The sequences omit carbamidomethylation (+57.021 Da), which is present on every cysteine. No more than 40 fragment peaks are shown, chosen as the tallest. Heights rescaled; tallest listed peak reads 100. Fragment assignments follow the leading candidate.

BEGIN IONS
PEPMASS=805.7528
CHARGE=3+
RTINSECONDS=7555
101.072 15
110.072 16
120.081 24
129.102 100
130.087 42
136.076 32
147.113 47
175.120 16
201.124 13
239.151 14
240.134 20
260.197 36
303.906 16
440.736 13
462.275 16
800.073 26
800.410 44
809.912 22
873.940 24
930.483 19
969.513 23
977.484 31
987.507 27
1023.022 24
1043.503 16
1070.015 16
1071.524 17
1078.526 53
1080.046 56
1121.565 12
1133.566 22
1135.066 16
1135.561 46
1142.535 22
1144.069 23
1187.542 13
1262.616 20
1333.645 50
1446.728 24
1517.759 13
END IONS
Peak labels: y1 at 147.113; y2 at 260.197; y4 at 462.275; y10 at 1133.566; y11 at 1262.616; y12 at 1333.645; y13 at 1446.728; y14 at 1517.759; y15^2+ at 809.912; y16^2+ at 873.940; y17^2+ at 930.483; y18^2+ at 987.507; y19^2+ at 1023.022; y20^2+ at 1080.046; y21^2+ at 1144.069; b9 at 969.513; b18^2+ at 977.484; b20^2+ at 1078.526; b21^2+ at 1135.066; y1-18 at 129.102; y1-17 at 130.087; y20-17^2+ at 1071.524; y21-17^2+ at 1135.561; b2-18 at 239.151; b2-17 at 240.134; b8-18^2+ at 440.736; b20-17^2+ at 1070.015; p-17^3+ at 800.073; immonium Q at 101.072; p-17^3+ 13C at 800.410
Likeliest peptide: KQNANLQTAIAEAEQ[+0.9840]RGEMALK - firm
Chemical formula: C100H171N31O36S
Theoretical neutral mass: 2414.2224 Da
Taxon: Homo sapiens

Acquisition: The sample was sourced from Homo sapiens. The sample: material: stimulated saliva; extract: LysC and trypsin digest; method: nano-LC C18 reversed phase, Q Exactive HF, top12 DDA HCD. Digest: trypsin. Fragmentation type: HCD.